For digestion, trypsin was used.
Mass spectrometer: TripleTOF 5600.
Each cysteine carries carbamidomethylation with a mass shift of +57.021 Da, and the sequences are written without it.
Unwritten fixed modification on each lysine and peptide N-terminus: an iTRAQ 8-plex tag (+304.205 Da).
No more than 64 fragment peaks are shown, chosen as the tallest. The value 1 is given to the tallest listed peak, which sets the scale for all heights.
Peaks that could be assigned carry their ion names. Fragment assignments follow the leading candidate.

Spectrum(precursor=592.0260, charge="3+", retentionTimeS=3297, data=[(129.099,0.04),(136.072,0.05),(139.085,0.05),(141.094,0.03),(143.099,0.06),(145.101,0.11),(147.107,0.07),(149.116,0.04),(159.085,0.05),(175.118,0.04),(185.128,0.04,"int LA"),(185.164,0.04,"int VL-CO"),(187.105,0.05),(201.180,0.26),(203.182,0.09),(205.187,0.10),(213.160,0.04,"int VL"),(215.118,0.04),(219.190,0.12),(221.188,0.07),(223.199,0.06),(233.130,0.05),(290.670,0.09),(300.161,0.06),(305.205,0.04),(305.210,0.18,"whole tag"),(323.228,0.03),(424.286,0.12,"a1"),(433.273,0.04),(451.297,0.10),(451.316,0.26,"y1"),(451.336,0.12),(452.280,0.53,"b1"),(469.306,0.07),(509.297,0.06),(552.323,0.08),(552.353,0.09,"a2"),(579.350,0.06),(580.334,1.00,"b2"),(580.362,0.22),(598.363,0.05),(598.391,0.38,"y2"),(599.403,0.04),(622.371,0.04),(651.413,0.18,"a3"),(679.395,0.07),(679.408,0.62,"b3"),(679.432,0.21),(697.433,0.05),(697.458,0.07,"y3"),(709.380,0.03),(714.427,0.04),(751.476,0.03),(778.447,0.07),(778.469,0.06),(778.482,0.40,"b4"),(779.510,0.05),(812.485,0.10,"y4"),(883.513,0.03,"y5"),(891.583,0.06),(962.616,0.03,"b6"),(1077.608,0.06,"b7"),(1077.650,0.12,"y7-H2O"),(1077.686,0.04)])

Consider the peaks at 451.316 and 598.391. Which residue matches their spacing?
The spacing comes out at 147.075. That corresponds to phenylalanine (F), residue mass 147.068.

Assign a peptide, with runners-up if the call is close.
FQVVLADVFK - 99%

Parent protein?
glutathione transferase (Ahy_A02g008025, A0A445EE69), residues 183 to 192.

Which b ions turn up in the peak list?
b1, b2, b3, b4, b6 and b7.

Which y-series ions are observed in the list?
y1, y2, y3, y4 and y5.